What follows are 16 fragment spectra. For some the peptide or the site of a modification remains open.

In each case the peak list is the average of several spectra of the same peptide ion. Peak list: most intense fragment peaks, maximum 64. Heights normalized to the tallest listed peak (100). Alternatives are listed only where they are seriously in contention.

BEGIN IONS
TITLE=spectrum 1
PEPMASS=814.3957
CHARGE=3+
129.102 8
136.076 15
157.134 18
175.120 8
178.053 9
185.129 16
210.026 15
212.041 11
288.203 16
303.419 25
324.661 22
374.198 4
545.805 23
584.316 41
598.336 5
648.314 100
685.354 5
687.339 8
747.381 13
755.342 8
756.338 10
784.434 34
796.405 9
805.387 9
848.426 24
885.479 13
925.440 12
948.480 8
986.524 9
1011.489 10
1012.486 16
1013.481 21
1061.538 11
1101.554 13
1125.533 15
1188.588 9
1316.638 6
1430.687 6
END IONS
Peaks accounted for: y1 +R at 175.120, y5 at 648.314, y5^2 at 324.661, y6 +V at 747.381, y6^2 at 374.198, y7 +T at 848.426, y8 +Y at 1011.489, y10 +GG at 1125.533, b5 at 598.336, b6 +S at 685.354, b7 +V at 784.434, b8 +T at 885.479, b9 +T at 986.524, b10 +D at 1101.554, b11 +S at 1188.588, b12 +Q at 1316.638, b13^2 +G at 687.339, b14 +G at 1430.687, y5-64 at 584.316, y10-64 at 1061.538, y19-17^2 at 1013.481, Imm-Y at 136.076
Top hit: ELRAQSVTTDSQGGYTVPTQM(ox)R [confident, 99%]
Modifications: oxidation on M21
Theoretical neutral mass: 2440.1653 Da

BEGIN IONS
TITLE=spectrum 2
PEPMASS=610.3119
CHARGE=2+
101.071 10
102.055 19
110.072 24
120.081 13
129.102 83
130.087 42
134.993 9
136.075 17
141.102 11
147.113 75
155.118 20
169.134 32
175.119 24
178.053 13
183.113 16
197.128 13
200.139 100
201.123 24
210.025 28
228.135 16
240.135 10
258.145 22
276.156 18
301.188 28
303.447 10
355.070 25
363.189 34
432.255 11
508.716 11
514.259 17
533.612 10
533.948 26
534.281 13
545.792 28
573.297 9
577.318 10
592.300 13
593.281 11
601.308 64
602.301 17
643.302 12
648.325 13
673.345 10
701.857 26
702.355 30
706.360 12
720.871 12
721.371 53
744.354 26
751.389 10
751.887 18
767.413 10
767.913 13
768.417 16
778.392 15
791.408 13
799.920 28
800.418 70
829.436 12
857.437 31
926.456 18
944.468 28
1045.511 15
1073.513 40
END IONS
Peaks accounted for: y1 +K at 147.113, y2 +E at 276.156, y3 +S at 363.189, y5 +TL at 577.318, y6 +E at 706.360, y9^2 +RID at 545.792, b4 at 514.259, b5 +E at 643.302, b6 +T at 744.354, b7 +L at 857.437, b8 +S at 944.468, b9 +E at 1073.513, y1-18 at 129.102, y1-17 at 130.087, y2-18 at 258.145, b8-18 at 926.456, a1 at 102.055, a7 at 829.436, a9 at 1045.511, parent-18^2 at 601.308
Top hit: ERIDETLSEK [confident, 99%]
Modifications: none
Theoretical neutral mass: 1218.6092 Da

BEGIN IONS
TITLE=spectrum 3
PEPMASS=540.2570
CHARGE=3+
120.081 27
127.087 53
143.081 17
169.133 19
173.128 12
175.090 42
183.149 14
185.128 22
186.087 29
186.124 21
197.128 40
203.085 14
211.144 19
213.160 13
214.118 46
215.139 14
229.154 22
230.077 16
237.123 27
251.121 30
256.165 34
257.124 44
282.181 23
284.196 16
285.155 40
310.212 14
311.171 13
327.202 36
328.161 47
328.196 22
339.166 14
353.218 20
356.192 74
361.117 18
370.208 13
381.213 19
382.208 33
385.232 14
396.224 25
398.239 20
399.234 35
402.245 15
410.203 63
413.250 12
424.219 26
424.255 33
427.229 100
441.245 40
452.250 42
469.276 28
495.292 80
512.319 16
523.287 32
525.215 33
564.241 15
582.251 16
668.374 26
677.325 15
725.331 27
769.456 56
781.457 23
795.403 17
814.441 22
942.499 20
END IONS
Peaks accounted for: y4 at 525.215, y6 +SL at 725.331, b5 at 582.251, b5-18 at 564.241, b6-18 at 677.325, b6-18^2 at 339.166, a2 at 215.139
Top hit: ELHDSIAQSLSC(cam)MK [tentative, 60%] / anything else [tentative, 40%]

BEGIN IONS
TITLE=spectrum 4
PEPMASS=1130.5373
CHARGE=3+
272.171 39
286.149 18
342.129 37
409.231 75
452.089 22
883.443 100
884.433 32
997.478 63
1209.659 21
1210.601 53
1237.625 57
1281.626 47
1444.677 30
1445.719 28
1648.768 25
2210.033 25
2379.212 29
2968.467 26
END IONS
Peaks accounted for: y2 +PR at 272.171, y3 +H at 409.231, y7 at 883.443, y8 +N at 997.478, y10 +NV at 1210.601, y11 +A at 1281.626, y12 +Y at 1444.677, y14 +GF at 1648.768, b2 +ER at 286.149, b11 at 1237.625, internal-PDE at 342.129, y7 M+1 at 884.433
Top hit: ERPPTTWNLAAPDEYGFYANVNPYVDHPR [fairly confident, 90%]
Modifications: none
Theoretical neutral mass: 3388.5901 Da
Protein match: Protein-methionine-sulfoxide reductase catalytic subunit MsrP (msrP, P76342)
Location: 261-289

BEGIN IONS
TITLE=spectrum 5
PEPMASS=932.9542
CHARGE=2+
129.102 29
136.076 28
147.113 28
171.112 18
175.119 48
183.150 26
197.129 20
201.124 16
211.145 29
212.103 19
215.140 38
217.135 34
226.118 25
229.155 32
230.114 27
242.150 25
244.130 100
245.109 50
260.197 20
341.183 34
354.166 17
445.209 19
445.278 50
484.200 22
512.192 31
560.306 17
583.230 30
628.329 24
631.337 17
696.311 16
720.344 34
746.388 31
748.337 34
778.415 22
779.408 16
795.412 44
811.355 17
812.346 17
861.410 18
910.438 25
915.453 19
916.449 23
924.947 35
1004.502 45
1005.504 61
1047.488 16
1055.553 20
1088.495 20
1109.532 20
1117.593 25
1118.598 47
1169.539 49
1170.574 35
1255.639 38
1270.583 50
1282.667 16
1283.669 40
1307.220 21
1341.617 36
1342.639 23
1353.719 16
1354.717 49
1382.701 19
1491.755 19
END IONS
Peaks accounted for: y1 +R at 175.119, y5 at 720.344, y8 +ANV at 1004.502, y9 +L at 1117.593, y11 +QH at 1382.701, b3 +E(pyro)EL at 354.166, b6 +EQH at 748.337, b7 +L at 861.410
Top hit: E(pyro)ELEQHLANVWEVMR [fairly confident, 90%]
Modifications: cyclisation to pyroglutamate on E1
Theoretical neutral mass: 1863.8938 Da
Protein match: L-serine dehydratase 2 (sdaB, P30744)
Location: 203-217
Another precursor seems to contribute: DMQHALDYLFADGQLK, 2+, precursor 932.95. Ions: y1 at 147.113, y2 at 260.197, y4 at 445.278, b4 at 512.192, y5 at 560.306, b5 at 583.230, y6 at 631.337, b6 at 696.311, y7 at 778.415, y11 at 1282.667, y12 at 1353.719

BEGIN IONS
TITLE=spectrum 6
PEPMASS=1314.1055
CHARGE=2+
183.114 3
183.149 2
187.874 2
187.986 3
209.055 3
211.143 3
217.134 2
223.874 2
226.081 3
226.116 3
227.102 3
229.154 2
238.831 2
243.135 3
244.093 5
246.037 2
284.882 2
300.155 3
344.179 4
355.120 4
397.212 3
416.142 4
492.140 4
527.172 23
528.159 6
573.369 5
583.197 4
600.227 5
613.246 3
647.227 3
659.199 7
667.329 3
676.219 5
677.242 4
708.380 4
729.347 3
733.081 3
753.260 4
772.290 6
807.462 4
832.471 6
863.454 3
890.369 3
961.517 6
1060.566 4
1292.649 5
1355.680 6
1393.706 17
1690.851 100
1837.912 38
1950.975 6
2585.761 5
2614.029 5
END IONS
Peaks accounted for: y5 at 573.369, y7 +QM at 832.471, y8 +E at 961.517, y9 +V at 1060.566, y11 +MT at 1292.649, y12 +T at 1393.706, y15 +PAE at 1690.851, y16 +F at 1837.912, y17 +I at 1950.975, b5-18 at 528.159, b6-18 at 659.199, b7-18 at 772.290
Top hit: EN(deam)EGDMIFPAETMTVEQMALTIR [fairly confident, 90%]
Modifications: deamidation on N2
Theoretical neutral mass: 2626.1965 Da
Protein match: 3,4-dihydroxy-2-butanone 4-phosphate synthase (ribB, P0A7J0)
Location: 38-60

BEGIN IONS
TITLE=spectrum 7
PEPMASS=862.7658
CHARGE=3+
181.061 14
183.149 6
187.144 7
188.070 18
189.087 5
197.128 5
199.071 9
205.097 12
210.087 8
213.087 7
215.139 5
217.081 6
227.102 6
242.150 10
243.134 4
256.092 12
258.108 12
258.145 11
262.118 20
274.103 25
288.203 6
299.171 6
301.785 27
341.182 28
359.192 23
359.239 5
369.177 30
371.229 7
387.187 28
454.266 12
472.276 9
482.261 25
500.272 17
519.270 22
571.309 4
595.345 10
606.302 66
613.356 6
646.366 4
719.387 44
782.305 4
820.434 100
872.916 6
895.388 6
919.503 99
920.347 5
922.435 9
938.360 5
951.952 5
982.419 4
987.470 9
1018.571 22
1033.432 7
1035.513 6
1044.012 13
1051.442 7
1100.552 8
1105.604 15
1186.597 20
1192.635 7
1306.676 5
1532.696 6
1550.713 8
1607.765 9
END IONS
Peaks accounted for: y2 +LR at 288.203, y3 +A at 359.239, y4 +C(cam) at 519.270, y5 +S at 606.302, y6 +L at 719.387, y7 +T at 820.434, y8 +V at 919.503, y9 +V at 1018.571, y10 +S at 1105.604, y11 +S at 1192.635, y12 +N at 1306.676, y15 +GDE at 1607.765, y16^2 +H at 872.916, y18^2 +GT at 951.952, y19^2 +A at 987.470, y20^2 +L at 1044.012, y21^2 +I at 1100.552, b2 +ES at 217.081, b3 +G at 274.103, b4 +L at 387.187, b5 +I at 500.272, b6 +L at 613.356, b2-18 at 199.071, b3-18 at 256.092, b4-18 at 369.177, b5-18 at 482.261, b6-18 at 595.345, a2 at 189.087, a4 at 359.192, a5 at 472.276, internal-TL-28 at 187.144, internal-TL-18 at 197.128, internal-TL at 215.139, internal-LAG at 242.150, internal-SGL at 258.145, internal-SGLI at 371.229
Top hit: ESGLILAGTHGDENSSVVTLSC(cam)ALR [confident, 99%]
Modifications: carbamidomethylation on C22
Theoretical neutral mass: 2585.2755 Da
Protein match: Murein peptide amidase A (mpaA, P0ACV6)
Location: 40-64

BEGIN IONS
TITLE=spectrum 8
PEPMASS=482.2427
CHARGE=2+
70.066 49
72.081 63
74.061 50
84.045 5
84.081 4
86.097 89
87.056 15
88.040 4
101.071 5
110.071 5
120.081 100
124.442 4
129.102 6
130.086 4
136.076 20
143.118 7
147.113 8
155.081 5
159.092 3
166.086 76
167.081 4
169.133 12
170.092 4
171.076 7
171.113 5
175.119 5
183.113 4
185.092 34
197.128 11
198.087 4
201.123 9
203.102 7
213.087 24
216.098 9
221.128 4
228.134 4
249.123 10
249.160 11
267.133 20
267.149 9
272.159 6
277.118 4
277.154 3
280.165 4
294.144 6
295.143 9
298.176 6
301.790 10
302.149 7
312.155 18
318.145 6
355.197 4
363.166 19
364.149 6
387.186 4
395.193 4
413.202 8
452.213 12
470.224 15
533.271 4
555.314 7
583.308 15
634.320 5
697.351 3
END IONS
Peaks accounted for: y1 +F at 166.086, y2 +T at 267.133, b2 +DP at 213.087, b3 +V at 312.155, b4 +T at 413.202, b5 +G at 470.224, b6 +L at 583.308, b7 +N at 697.351, y2-18 at 249.123, y3-18 at 363.166, y3-17 at 364.149, y5-18 at 533.271, y6-18 at 634.320, b3-18 at 294.144, b4-18 at 395.193, b5-18 at 452.213, a1 at 88.040, a2 at 185.092, a6 at 555.314, internal-GL-28 at 143.118, internal-PV-28 at 169.133, internal-GL at 171.113, internal-VT-18 at 183.113, internal-PV at 197.128, internal-NT-18 at 198.087, internal-VT at 201.123, internal-NT at 216.098, internal-LN at 228.134, internal-TGL at 272.159, internal-PVT-18 at 280.165, internal-PVT at 298.176, internal-PVTG at 355.197, Imm-P at 70.066, Imm-V at 72.081, Imm-T at 74.061, Imm-L/I at 86.097, Imm-N at 87.056, Imm-F at 120.081
Top hit: DPVTGLNTF [confident, 99%]
Modifications: none
Theoretical neutral mass: 962.4709 Da

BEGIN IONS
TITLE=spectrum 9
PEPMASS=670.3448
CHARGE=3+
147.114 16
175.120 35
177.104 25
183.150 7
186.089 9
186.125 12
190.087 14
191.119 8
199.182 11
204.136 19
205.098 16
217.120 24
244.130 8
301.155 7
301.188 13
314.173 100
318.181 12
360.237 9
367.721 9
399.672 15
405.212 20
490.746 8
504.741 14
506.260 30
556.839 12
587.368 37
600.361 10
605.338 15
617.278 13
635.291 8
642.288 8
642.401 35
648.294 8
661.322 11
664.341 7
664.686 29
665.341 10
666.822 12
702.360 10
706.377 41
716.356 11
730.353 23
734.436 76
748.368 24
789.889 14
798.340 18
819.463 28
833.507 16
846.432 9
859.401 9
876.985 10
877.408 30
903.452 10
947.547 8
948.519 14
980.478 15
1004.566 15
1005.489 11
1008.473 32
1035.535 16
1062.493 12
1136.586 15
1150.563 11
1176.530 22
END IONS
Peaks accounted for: y1 +R at 175.120, y3 +GK at 360.237, y5 +LN at 587.368, y6 +F at 734.436, y6^2 at 367.721, y7 +V at 833.507, y8 +N at 947.547, y9 +G at 1004.566, b5 at 635.291, b6 +I at 748.368, b7 +E at 877.408, b9 +QG at 1062.493, b10 +N at 1176.530, b5-18 at 617.278, b6-18 at 730.353, b7-18 at 859.401, parent-18^3 at 664.341
Top hit: EADRYIEQGNVFLNGKR [confident, 99%]
Modifications: none
Theoretical neutral mass: 2008.0126 Da
Protein match: Dual-specificity RNA pseudouridine synthase RluF (rluF, P32684)
Location: 23-39

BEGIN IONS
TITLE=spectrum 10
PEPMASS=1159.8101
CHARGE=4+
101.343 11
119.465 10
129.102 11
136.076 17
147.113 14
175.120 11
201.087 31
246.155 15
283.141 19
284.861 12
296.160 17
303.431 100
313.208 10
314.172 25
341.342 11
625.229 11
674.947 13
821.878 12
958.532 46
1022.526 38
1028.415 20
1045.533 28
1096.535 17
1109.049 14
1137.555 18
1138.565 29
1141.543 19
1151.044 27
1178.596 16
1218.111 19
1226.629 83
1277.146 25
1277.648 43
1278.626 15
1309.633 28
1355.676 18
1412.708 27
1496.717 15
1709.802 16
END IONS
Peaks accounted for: y1 +R at 175.120, y2 +A at 246.155, y9 at 1022.526, y10 +D at 1137.555, y12 +TA at 1309.633, y16 at 1709.802, y23^2 at 1226.629, y24^2 +T at 1277.146, b2 +EA at 201.087, b3 +I at 314.172, b23^2 at 1141.543, y23-17^2 at 1218.111, b3-18 at 296.160, Imm-Y at 136.076, y24^2 M+1 at 1277.648
Top hit: EAIVDNGAHFDGDQSGTVNGVTPPAVQHLTAEVTADSGEYQVLAR [fairly confident, 90%]
Modifications: none
Theoretical neutral mass: 4635.2114 Da

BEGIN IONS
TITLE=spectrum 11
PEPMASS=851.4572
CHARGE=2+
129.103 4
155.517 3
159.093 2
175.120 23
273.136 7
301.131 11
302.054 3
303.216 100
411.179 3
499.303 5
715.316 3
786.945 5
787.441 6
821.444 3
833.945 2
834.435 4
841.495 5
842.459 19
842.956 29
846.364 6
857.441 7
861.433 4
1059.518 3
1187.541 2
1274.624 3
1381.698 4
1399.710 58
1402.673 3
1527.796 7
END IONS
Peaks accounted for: y1 +R at 175.120, y2 +K at 303.216, y7 at 841.495, y8^2 +R at 499.303, y12^2 at 786.945, b6 at 861.433, b11 at 1399.710, b12 +K at 1527.796, b11-18 at 1381.698, parent-18^2 at 842.459, parent-17^2 at 842.956, Imm-W at 159.093, y12^2 M+1 at 787.441
Top hit: EFWIERPKPTDKR [fairly confident, 90%]
Modifications: none
Theoretical neutral mass: 1700.8998 Da
Protein match: Glucans biosynthesis protein G (mdoG, P33136)
Location: 190-202

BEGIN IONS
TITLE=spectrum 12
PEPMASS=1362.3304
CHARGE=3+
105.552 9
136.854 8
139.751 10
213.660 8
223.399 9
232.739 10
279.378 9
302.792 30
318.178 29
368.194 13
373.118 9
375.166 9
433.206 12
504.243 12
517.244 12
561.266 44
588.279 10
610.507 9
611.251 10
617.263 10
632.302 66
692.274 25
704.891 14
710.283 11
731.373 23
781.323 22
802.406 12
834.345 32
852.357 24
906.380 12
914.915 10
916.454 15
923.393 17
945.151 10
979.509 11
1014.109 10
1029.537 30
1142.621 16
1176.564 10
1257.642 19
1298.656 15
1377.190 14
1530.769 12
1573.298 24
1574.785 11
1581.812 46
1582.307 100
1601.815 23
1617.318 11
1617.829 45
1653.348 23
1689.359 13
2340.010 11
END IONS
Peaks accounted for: y3 +GNK at 318.178, y4 +D at 433.206, y5 +A at 504.243, y6 +G at 561.266, y7 +A at 632.302, y8 +V at 731.373, y9 +A at 802.406, y10 +N at 916.454, y11 +L at 1029.537, y12 +I at 1142.621, y13 +D at 1257.642, y16 +SSV at 1530.769, y17 +A at 1601.815, y33^2 at 1581.812, y34^2 +A at 1617.318, b7 at 710.283, b8 +A at 781.323, b9 +A at 852.357, b10 +A at 923.393, y33-17^2 at 1573.298, b4-18 at 373.118, b7-18 at 692.274, b9-18 at 834.345, y33^2 M+1 at 1582.307
Top hit: DMSGFTAAAAPGGTVGVTQYTDKSAVASSVDILNAVAGADGNK [fairly confident, 90%]
Modifications: none
Theoretical neutral mass: 4083.9695 Da

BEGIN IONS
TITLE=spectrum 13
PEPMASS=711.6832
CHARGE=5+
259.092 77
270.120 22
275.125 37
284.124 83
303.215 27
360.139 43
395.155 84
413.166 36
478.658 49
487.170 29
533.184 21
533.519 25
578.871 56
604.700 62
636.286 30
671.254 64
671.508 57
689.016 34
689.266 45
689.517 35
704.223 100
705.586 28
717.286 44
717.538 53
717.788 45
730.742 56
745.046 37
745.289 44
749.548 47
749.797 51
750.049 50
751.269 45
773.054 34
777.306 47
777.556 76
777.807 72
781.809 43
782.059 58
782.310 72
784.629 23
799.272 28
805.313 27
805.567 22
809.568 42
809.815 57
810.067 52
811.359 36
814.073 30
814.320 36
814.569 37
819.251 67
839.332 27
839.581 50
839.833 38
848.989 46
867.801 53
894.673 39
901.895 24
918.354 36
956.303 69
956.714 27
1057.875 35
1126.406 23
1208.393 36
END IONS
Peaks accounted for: y3 +GHG at 270.120, y5 +C(cam)G at 487.170, y7 +GC(cam) at 704.223, y8 +D at 819.251, y9 +H at 956.303, y9^2 at 478.658, y11 +HD at 1208.393, y11^2 at 604.700, y13^2 +HD at 730.742, y14^2 +H at 799.272, y14^3 at 533.184, y15^2 +H at 867.801, y15^3 at 578.871, y19^2 at 1057.875, y19^3 at 705.586, y20^2 +H at 1126.406, y20^3 at 751.269, y23^3 +GHV at 848.989, y24^3 +H at 894.673, y25^3 +A at 918.354, b6 at 689.266, b3-18 at 284.124, b4-18 at 413.166, b6-18 at 671.254, b17-18^2 at 901.895, internal-TEE at 360.139, y14^3 M+1 at 533.519
Top hit: EATEEELAHGHVHGAHDHHHDHDHDGC(cam)C(cam)GGHG [fairly confident, 90%]
Modifications: carbamidomethylation on C27 and carbamidomethylation on C28
Theoretical neutral mass: 3553.3794 Da
Protein match: FKBP-type peptidyl-prolyl cis-trans isomerase SlyD (slyD, P0A9K9)
Location: 141-172

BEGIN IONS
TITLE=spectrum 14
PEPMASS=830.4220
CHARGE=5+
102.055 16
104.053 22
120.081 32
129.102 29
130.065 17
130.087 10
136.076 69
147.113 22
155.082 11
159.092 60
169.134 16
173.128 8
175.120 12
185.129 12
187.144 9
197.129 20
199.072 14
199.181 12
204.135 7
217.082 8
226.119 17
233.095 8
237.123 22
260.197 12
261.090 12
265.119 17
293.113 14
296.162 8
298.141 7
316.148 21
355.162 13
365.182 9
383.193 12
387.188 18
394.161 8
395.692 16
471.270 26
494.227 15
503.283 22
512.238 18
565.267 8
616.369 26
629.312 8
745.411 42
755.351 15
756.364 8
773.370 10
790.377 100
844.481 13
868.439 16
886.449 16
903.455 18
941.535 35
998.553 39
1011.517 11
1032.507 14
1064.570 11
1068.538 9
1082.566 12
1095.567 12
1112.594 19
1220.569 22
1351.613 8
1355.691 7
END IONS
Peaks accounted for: y1 +K at 147.113, y2 +I at 260.197, y4 +DQ at 503.283, y5 +I at 616.369, y6 +E at 745.411, y7 +V at 844.481, y8 +P at 941.535, y8^2 at 471.270, y9 +G at 998.553, y10 +N at 1112.594, y12 +GW at 1355.691, b6 at 629.312, b8 +GS at 773.370, b9 +L at 886.449, y1-18 at 129.102, y1-17 at 130.087, y10-17 at 1095.567, b3-18 at 296.162, b4-18 at 383.193, b5-18 at 512.238, b8-18 at 755.351, b9-18 at 868.439, b11-18 at 1082.566, a1 at 102.055, internal-GP at 155.082, internal-PV-28 at 169.134, internal-LA at 185.129, internal-PV at 197.129, internal-SE-18 at 199.072, internal-SE at 217.082, internal-TY-28 at 237.123, internal-TY at 265.119, internal-YE at 293.113, internal-SEV-18 at 298.141, internal-SEV at 316.148, internal-ASEV at 387.188, internal-TYE at 394.161, Imm-Y at 136.076, Imm-W at 159.092, b8-18 M+1 at 756.364
Top hit: ELASEVGSLLTYEATADLETEKVTIEGWNGPVEIDQIK [fairly confident, 90%]
Modifications: none
Theoretical neutral mass: 4147.0736 Da
Protein match: Uracil phosphoribosyltransferase (upp, P0A8F0)
Location: 30-67

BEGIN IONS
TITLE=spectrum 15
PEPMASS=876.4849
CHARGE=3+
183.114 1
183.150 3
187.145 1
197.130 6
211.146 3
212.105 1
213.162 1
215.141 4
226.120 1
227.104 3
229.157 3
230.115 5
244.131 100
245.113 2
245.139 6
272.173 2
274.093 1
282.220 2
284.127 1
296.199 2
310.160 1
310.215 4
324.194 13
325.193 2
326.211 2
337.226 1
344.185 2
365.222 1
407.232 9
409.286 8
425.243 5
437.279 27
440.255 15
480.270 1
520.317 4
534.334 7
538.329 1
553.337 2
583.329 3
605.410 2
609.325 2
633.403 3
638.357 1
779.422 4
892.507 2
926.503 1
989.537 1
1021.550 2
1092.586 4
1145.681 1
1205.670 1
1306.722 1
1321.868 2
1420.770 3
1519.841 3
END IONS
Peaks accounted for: y2 +PR at 272.173, y4 +AH at 480.270, y7 +GIE at 779.422, y8 +L at 892.507, y9 +E at 1021.550, y10 +A at 1092.586, y11 +L at 1205.670, y12 +T at 1306.722, y13 +N at 1420.770, y14 +V at 1519.841, b3 +E(pyro)LV at 324.194, b4 +T at 425.243, b5 +L at 538.329, b4-18 at 407.232, b5-18 at 520.317, b6-18 at 633.403, a2 at 197.130, a3 at 296.199, b3 M+1 at 325.193
Top hit: E(pyro)LVTLLEQTVVNTLAELGIEAHPR [confident, 99%]
Modifications: cyclisation to pyroglutamate on E1
Theoretical neutral mass: 2626.4330 Da
Protein match: Octanoyltransferase (lipB, P60720)
Location: 100-123

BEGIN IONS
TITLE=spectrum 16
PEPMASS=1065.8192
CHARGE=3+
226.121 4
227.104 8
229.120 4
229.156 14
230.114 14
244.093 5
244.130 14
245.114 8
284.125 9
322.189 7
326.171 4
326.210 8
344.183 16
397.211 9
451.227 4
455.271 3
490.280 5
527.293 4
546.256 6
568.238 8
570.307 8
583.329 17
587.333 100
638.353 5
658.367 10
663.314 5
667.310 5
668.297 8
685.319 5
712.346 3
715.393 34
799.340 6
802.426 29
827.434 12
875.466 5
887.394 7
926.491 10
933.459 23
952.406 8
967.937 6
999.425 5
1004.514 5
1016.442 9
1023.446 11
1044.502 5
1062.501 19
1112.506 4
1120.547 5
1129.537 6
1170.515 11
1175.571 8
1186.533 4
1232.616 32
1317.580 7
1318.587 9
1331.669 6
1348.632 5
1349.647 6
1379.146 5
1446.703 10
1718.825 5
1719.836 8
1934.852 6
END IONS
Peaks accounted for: y2 +FR at 322.189, y4 +PA at 490.280, y5 +P at 587.333, y6 +A at 658.367, y7 +G at 715.393, y8 +S at 802.426, y9 +M at 933.459, y10 +E at 1062.501, y11 +L at 1175.571, y12 +G at 1232.616, y13 +V at 1331.669, y14 +D at 1446.703, b5 at 568.238, b6 +V at 667.310, y5-17 at 570.307, y10-18 at 1044.502, internal-GAP at 226.121
Top hit: E(pyro)NLNDVM(ox)AELGMTEGFDVGLEMSGAPPAFR [tentative, 55%] / E(pyro)NLNDVMAELGM(ox)TEGFDVGLEMSGAPPAFR [doubtful, 35%]
The doubt is over which residue is modified.
Protein match: L-threonine 3-dehydrogenase (tdh, P07913)
Location: 218-247

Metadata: Sample species: Escherichia coli. Spectra were acquired by HCD fragmentation.